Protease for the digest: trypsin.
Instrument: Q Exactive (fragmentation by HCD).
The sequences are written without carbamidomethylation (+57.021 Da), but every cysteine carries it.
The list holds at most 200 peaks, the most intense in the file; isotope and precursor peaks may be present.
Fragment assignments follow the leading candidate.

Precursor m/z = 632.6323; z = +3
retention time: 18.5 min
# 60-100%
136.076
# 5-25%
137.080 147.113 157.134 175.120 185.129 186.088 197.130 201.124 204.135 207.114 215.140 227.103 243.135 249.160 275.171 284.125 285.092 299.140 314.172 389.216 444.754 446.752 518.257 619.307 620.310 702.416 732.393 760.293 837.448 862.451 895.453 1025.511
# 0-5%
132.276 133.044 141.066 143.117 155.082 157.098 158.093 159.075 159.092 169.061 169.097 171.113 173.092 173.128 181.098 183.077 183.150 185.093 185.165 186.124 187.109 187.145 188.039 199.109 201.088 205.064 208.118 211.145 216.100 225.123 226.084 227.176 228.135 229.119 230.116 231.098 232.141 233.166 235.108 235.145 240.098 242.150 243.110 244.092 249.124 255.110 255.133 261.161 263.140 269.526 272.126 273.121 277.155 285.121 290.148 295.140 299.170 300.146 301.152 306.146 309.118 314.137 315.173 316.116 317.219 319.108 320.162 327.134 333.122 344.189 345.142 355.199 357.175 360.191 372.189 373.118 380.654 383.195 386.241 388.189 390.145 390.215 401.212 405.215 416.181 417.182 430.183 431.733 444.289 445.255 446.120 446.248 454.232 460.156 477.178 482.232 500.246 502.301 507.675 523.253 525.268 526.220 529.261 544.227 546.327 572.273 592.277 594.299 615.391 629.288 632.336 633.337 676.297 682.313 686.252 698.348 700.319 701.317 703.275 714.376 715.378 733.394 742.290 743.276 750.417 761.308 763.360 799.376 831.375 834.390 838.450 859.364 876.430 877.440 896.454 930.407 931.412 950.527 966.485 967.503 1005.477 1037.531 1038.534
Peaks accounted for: 147.11 -> y1 | 204.14 -> y2 | 275.17 -> y3 | 389.22 -> y4 | 518.26 -> y5 | 619.31 -> y6 | 732.39 -> y7 | 895.45 -> y8 | 966.49 -> y9 | 1037.53 -> y10 | 205.06 -> b2 | 319.11 -> b3 | 390.15 -> b4 | 477.18 -> b5 | 703.28 -> b7 | 760.29 -> b8 | 859.36 -> b9 | 930.41 -> b10 | 186.12 -> y2-H2O | 187.11 -> y2-NH3 | 372.19 -> y4-NH3 | 500.25 -> y5-H2O | 714.38 -> y7-H2O | 877.44 -> y8-H2O | 141.07 -> b2-CH4SO | 255.11 -> b3-CH4SO | 373.12 -> b4-NH3 | 460.16 -> b5-NH3 | 686.25 -> b7-NH3 | 742.29 -> b8-H2O | 743.28 -> b8-NH3 | 143.12 -> internal VA-CO | 157.10 -> internal GV | 158.09 -> internal NA-CO | 171.11 -> internal VA | 185.09 -> internal SP | 186.09 -> internal NA | 187.15 -> internal LT-CO | 197.13 -> internal LT-H2O | 199.11 -> internal PE-CO | 207.11 -> internal AY-CO | 215.14 -> internal LT | 216.10 -> internal EN-CO | 226.08 -> internal EN-H2O | 227.10 -> internal PE | 228.14 -> internal GVA | 231.10 -> internal TE | 235.11 -> internal AY | 242.15 -> internal VAA | 243.11 -> internal NAG | 244.09 -> internal EN | 249.16 -> internal YL-CO | 273.12 -> internal NAS | 277.16 -> internal YL | 284.13 -> internal PEG | 299.17 -> internal GVAA | 306.15 -> internal AAY | 314.14 -> internal SPE | 333.12 -> internal M[Oxidation]NA | 345.14 -> internal TEN | 357.18 -> internal EGVA | 383.20 -> internal PEGV | 405.22 -> internal VAAY | 416.18 -> internal TENA | 454.23 -> internal PEGVA | 525.27 -> internal PEGVAA | 136.08 -> Imm-Y | 137.08 -> Imm-Y isotope | 208.12 -> internal AY-CO isotope | 390.22 -> y4 isotope | 417.18 -> internal TENA isotope | 620.31 -> y6 isotope | 715.38 -> y7-H2O isotope | 733.39 -> y7 isotope | 896.45 -> y8 isotope | 931.41 -> b10 isotope | 1038.53 -> y10 isotope
Suggested sequence: GM[Oxidation]NASPEGVAAYLTENAGK
ID confidence: confident, 99%
Alternatives: none in contention
Mods: oxidation on M2
Calculated mass: 1894.8731 Da
Precursor error: +1.0 ppm
Explained intensity: 58%
Backbone bonds with an ion: 16 of 18
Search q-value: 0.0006